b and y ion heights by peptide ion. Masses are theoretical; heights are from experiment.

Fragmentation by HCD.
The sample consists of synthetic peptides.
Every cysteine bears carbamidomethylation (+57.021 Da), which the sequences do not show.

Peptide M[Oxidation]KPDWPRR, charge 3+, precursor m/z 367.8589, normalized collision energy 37
175.119	49	y1
214.640	11	y3^2
276.138	3	b2
307.680	100	y4^2
331.220	2	y2
365.193	4	y5^2
413.720	38	y6^2
428.273	15	y3
477.767	1	y7^2
614.352	7	y4
729.379	4	y5
826.432	2	y6

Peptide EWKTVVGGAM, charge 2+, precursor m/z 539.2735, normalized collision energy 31
150.058	100	y1
221.095	31	y2
278.117	4	y3
316.129	2	b2
335.138	12	y4
434.207	7	y5
444.224	1	b3
545.272	2	b4
634.323	1	y7
644.340	4	b5
743.409	5	b6
762.418	15	y8
800.430	2	b7
857.452	5	b8
928.489	7	b9

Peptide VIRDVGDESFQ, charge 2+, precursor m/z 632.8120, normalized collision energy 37
147.076	99	y1
213.160	19	b2
294.145	16	y2
369.261	8	b3
378.206	3	b7^2
484.288	13	b4
583.278	4	y10^2
583.356	6	b5
640.378	9	b6
755.405	100	b7
884.447	43	b8
971.479	54	b9
1118.548	11	b10

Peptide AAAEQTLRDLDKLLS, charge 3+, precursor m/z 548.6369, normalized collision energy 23
106.050	5	y1
143.081	48	b2
214.119	11	b3
219.134	2	y2
343.161	5	b4
421.230	3	b8^2
460.313	1	y4
471.220	1	b5
478.743	2	b9^2
480.280	4	y8^2
535.285	1	b10^2
536.822	4	y9^2
575.340	5	y5
587.346	10	y10^2
651.375	19	y11^2
713.388	5	b13^2
715.896	26	y12^2
751.415	100	y13^2
769.930	6	b14^2
786.933	12	y14^2
803.451	2	y7

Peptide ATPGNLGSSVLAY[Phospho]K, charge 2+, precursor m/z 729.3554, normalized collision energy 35
147.113	34	y1
173.092	6	b2
390.142	68	y2
461.180	79	y3
574.264	54	y4
643.313	49	y12^2
673.332	8	y5
760.364	19	y6
847.396	24	y7
904.418	100	y8
1017.502	20	y9
1131.545	8	y10
1188.566	25	y11
1285.619	16	y12

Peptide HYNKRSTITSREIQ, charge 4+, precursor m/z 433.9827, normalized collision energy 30
147.076	17	y1
301.130	8	b2
350.188	2	b5^2
367.865	2	b9^3
444.228	7	b7^2
448.909	11	b11^3
491.923	100	b12^3
500.770	13	b8^2
529.618	37	b13^3
545.304	2	y4
551.294	2	b9^2
594.810	1	b10^2
632.336	11	y5
733.384	7	y6
737.381	2	b12^2

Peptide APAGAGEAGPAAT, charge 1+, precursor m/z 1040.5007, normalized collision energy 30
169.097	17	b2
240.134	22	b3
297.156	66	b4
359.193	64	y4
368.193	66	b5
416.214	40	y5
425.214	14	b6
487.251	26	y6
554.257	84	b7
616.294	10	y7
625.294	70	b8
673.315	14	y8
682.315	69	b9
779.368	100	b10
801.374	9	y10
850.405	43	b11
921.442	44	b12

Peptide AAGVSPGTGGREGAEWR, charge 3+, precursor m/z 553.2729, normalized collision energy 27
143.081	9	b2
200.103	10	b3
299.171	5	b4
361.198	6	y2
386.203	3	b5
509.247	1	y9^2
559.771	1	y10^2
588.281	5	y11^2
636.808	56	y12^2
680.324	100	y13^2
729.858	7	y14^2
758.369	60	y15^2
793.887	4	y16^2

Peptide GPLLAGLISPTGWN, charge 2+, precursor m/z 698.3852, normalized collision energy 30
133.061	86	y1
268.166	17	b3
319.140	22	y2
376.162	8	y3
381.250	7	b4
452.287	29	b5
509.308	24	b6
574.262	74	y5
622.392	58	b7
661.294	100	y6
735.476	44	b8
774.378	10	y7
822.508	19	b9
1077.630	30	b12
1263.710	10	b13

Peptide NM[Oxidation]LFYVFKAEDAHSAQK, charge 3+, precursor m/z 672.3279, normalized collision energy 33
147.113	15	y1
262.086	100	b2
275.171	10	y2
285.653	2	y5^2
321.172	5	y6^2
346.208	11	y3
375.170	27	b3
378.685	2	y7^2
433.241	21	y4
443.207	1	y8^2
478.725	5	y9^2
522.238	5	b4
542.773	16	y10^2
570.299	16	y5
616.307	30	y11^2
641.337	23	y6
665.841	25	y12^2
685.301	2	b5
747.373	46	y13^2
756.363	20	y7
820.907	61	y14^2
877.449	43	y15^2
885.406	22	y8
950.967	2	y16^2
956.443	54	y9
1059.533	2	b8
1084.538	20	y10
1231.607	23	y11
1330.675	6	y12